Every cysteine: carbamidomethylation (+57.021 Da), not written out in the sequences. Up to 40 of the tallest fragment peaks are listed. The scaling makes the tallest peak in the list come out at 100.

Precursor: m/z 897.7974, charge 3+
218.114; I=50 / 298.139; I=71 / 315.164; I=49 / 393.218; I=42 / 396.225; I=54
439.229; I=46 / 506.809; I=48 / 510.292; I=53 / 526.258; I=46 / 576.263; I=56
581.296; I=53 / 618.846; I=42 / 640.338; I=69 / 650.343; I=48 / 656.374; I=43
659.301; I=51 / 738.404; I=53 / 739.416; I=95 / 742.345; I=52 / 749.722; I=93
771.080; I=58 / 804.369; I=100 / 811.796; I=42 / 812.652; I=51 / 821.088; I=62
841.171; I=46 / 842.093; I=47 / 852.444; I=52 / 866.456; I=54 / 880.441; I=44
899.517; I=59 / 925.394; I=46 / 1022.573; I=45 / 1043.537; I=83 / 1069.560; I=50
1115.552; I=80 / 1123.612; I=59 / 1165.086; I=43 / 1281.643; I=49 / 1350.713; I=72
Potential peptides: {"EVPEAIVGAGTVLNPQQLAEVTEAGAQ": 0.90}
Modified residues: none; Calculated monoisotopic mass: 2690.3763 Da; Error: -2.2 ppm; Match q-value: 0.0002; Source protein: KHG/KDPG aldolase (eda, P0A957); Residues: 63-89; Taxon: Escherichia coli; Measured neutral mass: 2690.370 Da; Specificity: one end was not made by the enzyme; Residues the ladder does not order: E1-A5, I6-V7, G8-A9, G10-V12, L13-N14, P15-A19, E20-V21, T22-G25, A26-Q27
What each peak is:
804.369	y8
1350.713	b14
298.139	int(PEA)
1123.612	b12
576.263	y6
866.456	b9
738.404	b7
510.292	int(PEAIV)
218.114	y2
526.258	b5

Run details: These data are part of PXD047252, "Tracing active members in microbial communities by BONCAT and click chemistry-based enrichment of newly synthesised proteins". Species listed for the study: Saccharomyces cerevisiae and Escherichia coli str. K-12 substr. W3110. The study develops a workflow to enrich newly synthesised proteins labelled by BONCAT (azidohomoalanine) using click chemistry and streptavidin affinity capture for metaproteomics. It was tested on a mixture of AHA-labelled E. coli shifted from glucose to lactose and unlabelled yeast. It was then applied to a laboratory biogas reactor community shifted from glucose to ethanol. The sample: extract: newly synthesised protein eluate (amino acid-blocked streptavidin beads). The peptides come from proteins digested with trypsin. Acquisition instrument: Bruker Daltonics timsTOF series.